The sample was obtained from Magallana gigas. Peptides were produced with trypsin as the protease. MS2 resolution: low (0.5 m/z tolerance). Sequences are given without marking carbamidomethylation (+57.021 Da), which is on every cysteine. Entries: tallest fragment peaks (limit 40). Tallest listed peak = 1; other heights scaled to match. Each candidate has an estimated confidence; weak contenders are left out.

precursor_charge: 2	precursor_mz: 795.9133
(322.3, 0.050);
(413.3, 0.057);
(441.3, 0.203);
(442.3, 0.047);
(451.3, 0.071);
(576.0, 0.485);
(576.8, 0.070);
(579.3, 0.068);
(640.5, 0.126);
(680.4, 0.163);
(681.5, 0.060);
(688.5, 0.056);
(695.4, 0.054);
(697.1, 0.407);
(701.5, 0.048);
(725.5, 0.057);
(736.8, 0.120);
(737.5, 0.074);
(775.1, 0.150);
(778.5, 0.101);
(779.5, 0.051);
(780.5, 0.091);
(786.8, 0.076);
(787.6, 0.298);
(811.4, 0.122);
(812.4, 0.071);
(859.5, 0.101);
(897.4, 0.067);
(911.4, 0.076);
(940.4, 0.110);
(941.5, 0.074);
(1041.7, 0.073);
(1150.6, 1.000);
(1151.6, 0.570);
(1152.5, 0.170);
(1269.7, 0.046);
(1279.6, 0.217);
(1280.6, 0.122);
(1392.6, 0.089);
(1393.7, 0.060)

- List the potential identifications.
  VVIEPLEMTQEFR
Est. probability: 0.99

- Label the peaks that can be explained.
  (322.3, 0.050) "y2";
(413.3, 0.057) "a4";
(441.3, 0.203) "b4";
(442.3, 0.047) "b4 isotope";
(451.3, 0.071) "y3";
(576.0, 0.485) "y9^2";
(576.8, 0.070) "n/a";
(579.3, 0.068) "y4";
(640.5, 0.126) "y10^2";
(680.4, 0.163) "y5";
(681.5, 0.060) "y5 isotope";
(688.5, 0.056) "n/a";
(695.4, 0.054) "n/a";
(697.1, 0.407) "y11^2";
(701.5, 0.048) "n/a";
(725.5, 0.057) "n/a";
(736.8, 0.120) "n/a";
(737.5, 0.074) "y12-H2O^2";
(775.1, 0.150) "n/a";
(778.5, 0.101) "n/a";
(779.5, 0.051) "n/a";
(780.5, 0.091) "b7";
(786.8, 0.076) "n/a";
(787.6, 0.298) "n/a";
(811.4, 0.122) "y6";
(812.4, 0.071) "y6 isotope";
(859.5, 0.101) "n/a";
(897.4, 0.067) "n/a";
(911.4, 0.076) "b8";
(940.4, 0.110) "y7";
(941.5, 0.074) "y7 isotope";
(1041.7, 0.073) "n/a";
(1150.6, 1.000) "y9";
(1151.6, 0.570) "y9 isotope";
(1152.5, 0.170) "n/a";
(1269.7, 0.046) "b11";
(1279.6, 0.217) "y10";
(1280.6, 0.122) "y10 isotope";
(1392.6, 0.089) "y11";
(1393.7, 0.060) "y11 isotope"

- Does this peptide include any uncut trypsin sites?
  No missed cleavages.

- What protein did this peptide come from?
  NADH dehydrogenase [ubiquinone] iron-sulfur protein 3, mitochondrial (CGI_10010919, K1Q3W3), residues 222 to 234; number of other genes with the same peptide: 3.

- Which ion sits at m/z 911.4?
  m/z 911.4 is assigned as b8, that is, the first 8 residues (VVIEPLEM), charge 1+.

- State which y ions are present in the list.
  y2, y3, y4, y5, y6, y7, y9, y10 and y11.